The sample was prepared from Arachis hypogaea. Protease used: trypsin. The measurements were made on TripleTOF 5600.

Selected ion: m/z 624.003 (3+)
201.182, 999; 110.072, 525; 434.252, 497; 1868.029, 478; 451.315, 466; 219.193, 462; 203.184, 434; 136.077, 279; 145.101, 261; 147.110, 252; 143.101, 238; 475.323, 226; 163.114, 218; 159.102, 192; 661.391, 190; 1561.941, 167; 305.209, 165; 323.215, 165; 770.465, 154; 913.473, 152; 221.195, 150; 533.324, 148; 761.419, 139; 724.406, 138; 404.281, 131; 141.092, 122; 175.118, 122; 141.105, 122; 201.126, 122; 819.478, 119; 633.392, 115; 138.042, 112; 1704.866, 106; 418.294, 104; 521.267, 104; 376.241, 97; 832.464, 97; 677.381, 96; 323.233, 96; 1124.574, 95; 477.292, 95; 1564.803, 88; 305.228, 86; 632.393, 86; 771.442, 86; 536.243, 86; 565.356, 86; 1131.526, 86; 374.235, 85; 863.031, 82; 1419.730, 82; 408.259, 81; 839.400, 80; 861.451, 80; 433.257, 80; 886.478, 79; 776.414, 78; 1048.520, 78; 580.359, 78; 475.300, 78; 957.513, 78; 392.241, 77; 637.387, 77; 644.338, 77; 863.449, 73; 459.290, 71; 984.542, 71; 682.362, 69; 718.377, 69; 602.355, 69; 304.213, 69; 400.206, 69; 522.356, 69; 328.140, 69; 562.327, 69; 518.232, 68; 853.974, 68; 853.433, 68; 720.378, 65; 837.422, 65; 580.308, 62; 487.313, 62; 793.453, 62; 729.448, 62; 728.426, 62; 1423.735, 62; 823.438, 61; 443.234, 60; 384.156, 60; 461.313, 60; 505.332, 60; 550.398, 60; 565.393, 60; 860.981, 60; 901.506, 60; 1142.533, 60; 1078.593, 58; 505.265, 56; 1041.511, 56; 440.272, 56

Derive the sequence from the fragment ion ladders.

Precursor m/z 624.003 at 3+ works out to 1868.987 Da neutral mass.

y series, C-terminal residue first, counted from water plus a proton (19.018):
y1 451.315: +432.297 = K(+304.21)
y2 565.356: +114.041 = N
y3 728.426: +163.070 = Y
y5 886.478: +158.052 = maybe A + S, or G + T; order not shown
y6 957.513: +71.035 = A
Spacing between the final y ion and MH+: 912.48 = an unassigned stretch

b ions: N-terminus first, starting mass one proton (1.007):
b1 418.294: +417.287 = L/I with the terminal +304.21
b2 475.323: +57.029 = G
b3 661.391: +186.068 = W
b5 913.473: +252.082 = maybe D + H; order not shown

Partial sequence: [iTRAQ8plex]-LGW{252.082}A{158.052}YNK[iTRAQ8plex]. I and L are not distinguished.

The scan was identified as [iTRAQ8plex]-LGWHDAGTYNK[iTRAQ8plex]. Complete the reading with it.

252.082 Da is HD, whose residues add up to 252.086.
158.052 Da is GT, whose residues add up to 158.069.
Whole peptide: calculated 1868.999 Da, measured 1868.987.

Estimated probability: 0.99
Peak labels:
- imm H, 110.07
- imm Y, 136.08
- intact tag, 305.21
- b1, 418.29
- y1, 451.32
- b2, 475.32
- b7++, 521.27
- y2, 565.36
- a3, 633.39
- b3, 661.39
- y3, 728.43
- y5, 886.48
- b5, 913.47
- y6, 957.51
- b7, 1041.51
- b8-H2O, 1124.57